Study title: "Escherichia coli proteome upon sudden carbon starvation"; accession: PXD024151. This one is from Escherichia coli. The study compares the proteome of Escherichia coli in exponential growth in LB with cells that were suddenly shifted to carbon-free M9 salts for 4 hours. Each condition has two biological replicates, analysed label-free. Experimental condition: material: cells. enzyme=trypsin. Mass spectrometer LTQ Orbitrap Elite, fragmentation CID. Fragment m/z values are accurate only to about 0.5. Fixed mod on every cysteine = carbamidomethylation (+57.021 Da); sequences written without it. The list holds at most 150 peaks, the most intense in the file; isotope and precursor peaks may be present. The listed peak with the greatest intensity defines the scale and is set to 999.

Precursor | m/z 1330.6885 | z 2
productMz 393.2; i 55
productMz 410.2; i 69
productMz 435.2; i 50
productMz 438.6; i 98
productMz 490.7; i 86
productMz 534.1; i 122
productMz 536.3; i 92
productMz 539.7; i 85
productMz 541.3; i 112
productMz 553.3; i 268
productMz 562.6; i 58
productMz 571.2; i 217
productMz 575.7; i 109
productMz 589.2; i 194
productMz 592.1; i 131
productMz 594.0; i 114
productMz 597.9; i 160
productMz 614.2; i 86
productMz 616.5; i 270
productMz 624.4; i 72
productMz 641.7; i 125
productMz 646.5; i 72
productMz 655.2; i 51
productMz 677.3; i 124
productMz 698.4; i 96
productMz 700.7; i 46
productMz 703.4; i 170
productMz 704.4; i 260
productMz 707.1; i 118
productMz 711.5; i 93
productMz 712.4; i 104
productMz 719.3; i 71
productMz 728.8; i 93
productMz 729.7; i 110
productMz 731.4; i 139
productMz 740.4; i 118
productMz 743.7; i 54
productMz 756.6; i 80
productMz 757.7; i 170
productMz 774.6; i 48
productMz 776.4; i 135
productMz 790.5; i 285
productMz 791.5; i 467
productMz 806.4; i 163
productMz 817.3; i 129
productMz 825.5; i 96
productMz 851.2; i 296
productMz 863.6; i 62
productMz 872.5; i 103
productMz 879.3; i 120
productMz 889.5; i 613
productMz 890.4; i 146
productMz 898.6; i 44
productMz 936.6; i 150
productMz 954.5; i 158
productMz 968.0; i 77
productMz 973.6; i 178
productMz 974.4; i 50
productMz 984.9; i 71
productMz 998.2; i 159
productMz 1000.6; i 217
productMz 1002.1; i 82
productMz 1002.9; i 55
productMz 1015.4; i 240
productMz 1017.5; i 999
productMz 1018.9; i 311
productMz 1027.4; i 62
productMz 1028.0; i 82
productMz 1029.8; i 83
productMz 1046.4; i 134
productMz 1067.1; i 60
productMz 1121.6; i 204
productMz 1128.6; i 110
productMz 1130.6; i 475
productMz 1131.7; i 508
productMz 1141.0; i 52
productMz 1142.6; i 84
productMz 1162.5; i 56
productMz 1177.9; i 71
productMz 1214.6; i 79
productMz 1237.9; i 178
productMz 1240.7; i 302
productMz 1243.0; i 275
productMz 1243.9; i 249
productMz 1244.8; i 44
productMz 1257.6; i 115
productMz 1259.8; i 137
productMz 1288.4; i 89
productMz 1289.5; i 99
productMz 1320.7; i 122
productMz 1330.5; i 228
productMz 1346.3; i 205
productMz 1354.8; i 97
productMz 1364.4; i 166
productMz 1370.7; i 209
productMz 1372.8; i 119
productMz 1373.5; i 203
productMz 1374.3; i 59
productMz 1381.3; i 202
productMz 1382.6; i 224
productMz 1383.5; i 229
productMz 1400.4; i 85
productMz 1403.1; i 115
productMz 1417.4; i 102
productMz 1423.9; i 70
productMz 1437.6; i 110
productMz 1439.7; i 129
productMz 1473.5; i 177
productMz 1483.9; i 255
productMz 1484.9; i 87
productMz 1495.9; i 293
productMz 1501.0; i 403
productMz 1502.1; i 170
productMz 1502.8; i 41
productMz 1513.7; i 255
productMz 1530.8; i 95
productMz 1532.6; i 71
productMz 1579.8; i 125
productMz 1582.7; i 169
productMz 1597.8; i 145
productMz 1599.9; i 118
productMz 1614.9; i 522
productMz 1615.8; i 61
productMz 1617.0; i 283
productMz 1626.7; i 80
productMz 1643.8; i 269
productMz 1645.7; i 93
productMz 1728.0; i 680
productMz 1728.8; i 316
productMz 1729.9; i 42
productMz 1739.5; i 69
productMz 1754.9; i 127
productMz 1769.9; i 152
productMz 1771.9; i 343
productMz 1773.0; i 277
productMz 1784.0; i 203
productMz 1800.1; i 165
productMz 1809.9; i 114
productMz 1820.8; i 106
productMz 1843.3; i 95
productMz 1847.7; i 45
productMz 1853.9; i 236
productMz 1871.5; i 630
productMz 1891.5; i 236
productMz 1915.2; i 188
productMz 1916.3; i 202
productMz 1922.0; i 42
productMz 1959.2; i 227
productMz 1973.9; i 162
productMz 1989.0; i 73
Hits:
* SVSPGMSTDALNQEILQVSSQLLDK | near certain, 99%
Mods: none; Formula: C112H190N30O42S; Monoisotopic mass: 2659.3375 Da; Precursor mass error: +9.4 ppm; Protein's organism: Escherichia coli; Order not shown by the fragments: S1-V2, S3-S7, T8-A10, E14-I15, Q21-K25
Peaks accounted for:
b5-H2O	410.2
b6-H2O	541.3
y5	616.5
b7	646.5
y6	703.4
a8	719.3
y7	790.5
y8-NH3	872.5
y8	889.5
y8+i	890.4
y9-NH3	1000.6
y9	1017.5
b11	1046.4
y10	1130.6
b12-H2O	1142.6
y23(2+)	1237.9
y12-H2O	1354.8
y12	1372.8
y13-NH3	1483.9
y13-NH3+i	1484.9
y13	1501.0
y13+i	1502.1
a15	1502.8
b15-NH3	1513.7
b15	1530.8
y14	1614.9
b16-NH3	1626.7
b16	1643.8
y15	1728.0
b17-NH3	1754.9
b17	1771.9
b17+i	1773.0
b18-NH3	1853.9